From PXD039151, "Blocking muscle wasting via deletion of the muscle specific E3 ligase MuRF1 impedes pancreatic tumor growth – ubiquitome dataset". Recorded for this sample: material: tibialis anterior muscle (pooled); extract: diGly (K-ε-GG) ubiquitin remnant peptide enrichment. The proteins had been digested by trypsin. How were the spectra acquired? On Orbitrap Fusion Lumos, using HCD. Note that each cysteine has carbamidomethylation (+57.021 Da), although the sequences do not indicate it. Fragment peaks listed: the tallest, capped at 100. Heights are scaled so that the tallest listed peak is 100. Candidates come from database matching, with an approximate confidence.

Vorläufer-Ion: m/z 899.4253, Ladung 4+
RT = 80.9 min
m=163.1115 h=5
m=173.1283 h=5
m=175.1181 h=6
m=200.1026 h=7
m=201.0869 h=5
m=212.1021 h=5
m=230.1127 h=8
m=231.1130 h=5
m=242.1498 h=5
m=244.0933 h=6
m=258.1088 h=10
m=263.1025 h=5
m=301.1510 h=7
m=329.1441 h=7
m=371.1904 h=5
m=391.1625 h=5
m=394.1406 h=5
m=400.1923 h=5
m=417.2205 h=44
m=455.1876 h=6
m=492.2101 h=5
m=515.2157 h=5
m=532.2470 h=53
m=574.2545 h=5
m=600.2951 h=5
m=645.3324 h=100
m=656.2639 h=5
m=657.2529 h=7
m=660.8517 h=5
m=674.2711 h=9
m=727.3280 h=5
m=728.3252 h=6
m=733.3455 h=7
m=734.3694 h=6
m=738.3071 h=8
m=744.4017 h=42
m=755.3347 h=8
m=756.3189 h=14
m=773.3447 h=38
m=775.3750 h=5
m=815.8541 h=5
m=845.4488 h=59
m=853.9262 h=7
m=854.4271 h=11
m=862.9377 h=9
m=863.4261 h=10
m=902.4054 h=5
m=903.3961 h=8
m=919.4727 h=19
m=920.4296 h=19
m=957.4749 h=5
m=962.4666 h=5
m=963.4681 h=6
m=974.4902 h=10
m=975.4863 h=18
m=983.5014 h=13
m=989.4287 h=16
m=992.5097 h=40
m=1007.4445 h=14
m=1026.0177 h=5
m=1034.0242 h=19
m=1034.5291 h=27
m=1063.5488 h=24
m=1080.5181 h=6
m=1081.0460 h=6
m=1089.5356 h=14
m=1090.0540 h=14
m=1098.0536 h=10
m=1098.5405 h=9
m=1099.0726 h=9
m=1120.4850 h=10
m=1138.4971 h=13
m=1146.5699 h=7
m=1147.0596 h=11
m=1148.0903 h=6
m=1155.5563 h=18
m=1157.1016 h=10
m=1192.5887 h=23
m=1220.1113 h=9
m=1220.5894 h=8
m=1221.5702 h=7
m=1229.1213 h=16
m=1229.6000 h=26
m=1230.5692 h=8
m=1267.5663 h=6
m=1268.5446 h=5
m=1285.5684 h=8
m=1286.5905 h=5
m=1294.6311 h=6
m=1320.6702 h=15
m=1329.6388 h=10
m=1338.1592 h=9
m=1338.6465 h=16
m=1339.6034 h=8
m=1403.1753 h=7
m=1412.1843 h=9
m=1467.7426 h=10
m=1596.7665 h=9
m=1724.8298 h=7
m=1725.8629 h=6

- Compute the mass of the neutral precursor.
  Result 3593.672 Da; calc: (m/z − 1.00728) × 4.

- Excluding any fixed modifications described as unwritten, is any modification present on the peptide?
  The answer is no.

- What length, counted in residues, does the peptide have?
  It has 32 residues.

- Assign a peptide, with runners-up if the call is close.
  AGAEGSSNVFSMFDQTQIQEFKEAFTVIDQNR 99%

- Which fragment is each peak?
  [(175.1181, "y1"), (417.2205, "y3"), (532.2470, "y4"), (645.3324, "y5"), (744.4017, "y6"), (845.4488, "y7"), (992.5097, "y8"), (1063.5488, "y9"), (1192.5887, "y10"), (1320.6702, "y11"), (660.8517, "y11(2+)"), (1467.7426, "y12"), (734.3694, "y12(2+)"), (1724.8298, "y14"), (862.9377, "y14(2+)"), (919.4727, "y15(2+)"), (983.5014, "y16(2+)"), (1034.0242, "y17(2+)"), (1098.0536, "y18(2+)"), (1155.5563, "y19(2+)"), (1229.1213, "y20(2+)"), (1294.6311, "y21(2+)"), (863.4261, "y21(3+)"), (1338.1592, "y22(2+)"), (974.4902, "y24(3+)"), (1089.5356, "y28(3+)"), (200.1026, "b3"), (329.1441, "b4"), (674.2711, "b8"), (773.3447, "b9"), (1007.4445, "b11"), (1138.4971, "b12"), (1285.5684, "b13"), (400.1923, "y3-NH3"), (515.2157, "y4-NH3"), (975.4863, "y8-NH3"), (853.9262, "y14-H2O(2+)"), (854.4271, "y14-NH3(2+)"), (1146.5699, "y19-H2O(2+)"), (1147.0596, "y19-NH3(2+)"), (1220.1113, "y20-H2O(2+)"), (1220.5894, "y20-NH3(2+)"), (1329.6388, "y22-NH3(2+)"), (1403.1753, "y23-NH3(2+)"), (1596.7665, "y27-NH3(2+)"), (455.1876, "b6-H2O"), (656.2639, "b8-H2O"), (657.2529, "b8-NH3"), (755.3347, "b9-H2O"), (756.3189, "b9-NH3"), (902.4054, "b10-H2O"), (903.3961, "b10-NH3"), (989.4287, "b11-H2O"), (1120.4850, "b12-H2O"), (1267.5663, "b13-H2O"), (1268.5446, "b13-NH3"), (301.1510, "a4"), (201.0869, "int. AE"), (212.1021, "int. QT-H2O"), (230.1127, "int. QT"), (242.1498, "int. QI"), (244.0933, "int. DQ"), (258.1088, "int. QE"), (263.1025, "int. FD"), (371.1904, "int. IQE"), (391.1625, "int. FDQ"), (394.1406, "int. MFD"), (492.2101, "int. FDQT"), (1034.5291, "y17(2+) 13C")]

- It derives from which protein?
  Myosin regulatory light chain 11 (Myl11, P97457), residues 10 to 41.

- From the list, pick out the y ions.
  y1, y3, y4, y5, y6, y7, y8, y9, y10, y11, y12, y14, y15, y16, y17, y18, y19, y20, y21, y22, y24 and y28.

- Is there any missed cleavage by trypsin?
  The sequence shows 1: after K22.

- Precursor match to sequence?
  Compared with the calculated m/z (899.4256), the error amounts to -0.3 ppm.